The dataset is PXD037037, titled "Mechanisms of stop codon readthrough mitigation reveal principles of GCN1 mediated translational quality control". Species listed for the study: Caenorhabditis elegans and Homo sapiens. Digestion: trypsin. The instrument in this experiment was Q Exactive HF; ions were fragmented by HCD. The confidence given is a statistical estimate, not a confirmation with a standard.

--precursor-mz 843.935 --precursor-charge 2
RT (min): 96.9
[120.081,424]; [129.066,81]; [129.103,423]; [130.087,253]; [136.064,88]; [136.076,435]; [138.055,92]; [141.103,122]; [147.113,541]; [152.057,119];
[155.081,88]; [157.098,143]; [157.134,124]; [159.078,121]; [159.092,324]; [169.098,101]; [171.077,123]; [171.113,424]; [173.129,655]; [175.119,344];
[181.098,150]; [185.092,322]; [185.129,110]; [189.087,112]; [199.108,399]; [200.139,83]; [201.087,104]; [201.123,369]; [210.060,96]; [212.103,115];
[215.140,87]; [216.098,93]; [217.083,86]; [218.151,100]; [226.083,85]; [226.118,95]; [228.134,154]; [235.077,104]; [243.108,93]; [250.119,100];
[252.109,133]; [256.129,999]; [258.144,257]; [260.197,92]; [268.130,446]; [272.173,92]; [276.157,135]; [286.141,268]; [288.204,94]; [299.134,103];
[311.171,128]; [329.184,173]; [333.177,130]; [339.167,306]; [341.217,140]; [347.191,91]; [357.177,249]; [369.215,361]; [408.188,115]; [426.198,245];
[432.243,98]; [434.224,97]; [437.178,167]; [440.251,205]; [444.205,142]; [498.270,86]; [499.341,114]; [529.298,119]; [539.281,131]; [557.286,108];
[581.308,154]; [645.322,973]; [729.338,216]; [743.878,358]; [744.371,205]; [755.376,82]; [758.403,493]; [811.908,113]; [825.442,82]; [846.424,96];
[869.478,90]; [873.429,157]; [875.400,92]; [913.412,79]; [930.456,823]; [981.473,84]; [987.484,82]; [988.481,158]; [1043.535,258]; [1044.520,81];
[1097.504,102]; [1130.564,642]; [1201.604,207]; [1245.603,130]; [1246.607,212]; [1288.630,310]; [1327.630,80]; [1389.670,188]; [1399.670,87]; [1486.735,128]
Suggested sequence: SIPTSASLGDLPNSAEK
Conf.: very high, 99%
Modified residues: none; Monoisotopic mass: 1685.8472 Da; Cleavages seen: 14 of 16; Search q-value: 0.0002; Protein match: Rab3 GTPase-activating protein regulatory subunit (rbg-2, Q22670); Measured neutral mass: 1685.855 Da; Order not shown by the fragments: S1-I2, P12-N13
Ions assigned:
129.103 y1-H2O
130.087 y1-NH3
147.113 y1
173.129 a2
201.123 b2
258.144 y2-H2O
268.130 internal PTS-H2O
276.157 y2
286.141 internal PTS
299.134 internal PNS
329.184 y3-H2O
347.191 y3
357.177 internal PTSA
434.224 y4
444.205 internal PTSAS
529.298 a6
539.281 b6-H2O
557.286 b6
645.322 y6
743.878 y15²⁺
758.403 y7
873.429 y8
913.412 y9-NH3
930.456 y9
1043.535 y10
1130.564 y11
1201.604 y12
1288.630 y13
1389.670 y14
1486.735 y15